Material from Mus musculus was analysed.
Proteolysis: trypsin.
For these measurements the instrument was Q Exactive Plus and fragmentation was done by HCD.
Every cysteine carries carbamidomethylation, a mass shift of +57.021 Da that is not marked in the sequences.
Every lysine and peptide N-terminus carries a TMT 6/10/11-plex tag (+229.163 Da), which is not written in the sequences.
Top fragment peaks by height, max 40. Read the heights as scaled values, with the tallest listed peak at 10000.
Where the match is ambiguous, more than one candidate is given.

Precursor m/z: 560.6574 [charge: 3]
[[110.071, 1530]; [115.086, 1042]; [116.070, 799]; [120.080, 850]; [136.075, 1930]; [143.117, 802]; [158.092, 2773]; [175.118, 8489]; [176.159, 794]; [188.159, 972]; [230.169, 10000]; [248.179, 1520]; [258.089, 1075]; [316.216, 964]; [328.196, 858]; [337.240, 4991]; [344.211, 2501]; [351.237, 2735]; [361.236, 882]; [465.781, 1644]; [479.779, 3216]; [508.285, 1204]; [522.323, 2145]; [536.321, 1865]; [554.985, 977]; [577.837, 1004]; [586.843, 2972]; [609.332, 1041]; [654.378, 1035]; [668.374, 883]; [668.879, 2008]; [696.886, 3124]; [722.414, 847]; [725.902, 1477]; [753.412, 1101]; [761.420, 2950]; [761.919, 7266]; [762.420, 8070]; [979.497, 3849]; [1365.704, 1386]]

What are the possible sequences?
NKPCITYGLR (confidence 99%)

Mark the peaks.
* 175.118 = y1
* 508.285 = y4
* 609.332 = y5
* 722.414 = y6
* 979.497 = y8
* 668.879 = y9++
* 344.211 = b1
* 351.237 = b2++
* 479.779 = b4++
* 536.321 = b5++
* 586.843 = b6++
* 668.374 = b7++
* 696.886 = b8++
* 158.092 = y1-NH3
* 328.196 = y3-NH3
* 577.837 = b6-H2O++
* 316.216 = a1
* 554.985 = precursor-NH3+++
* 258.089 = int(PC)
* 136.075 = immonium Y
* 230.169 = whole tag

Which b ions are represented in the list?
b1, b2, b4, b5, b6, b7 and b8.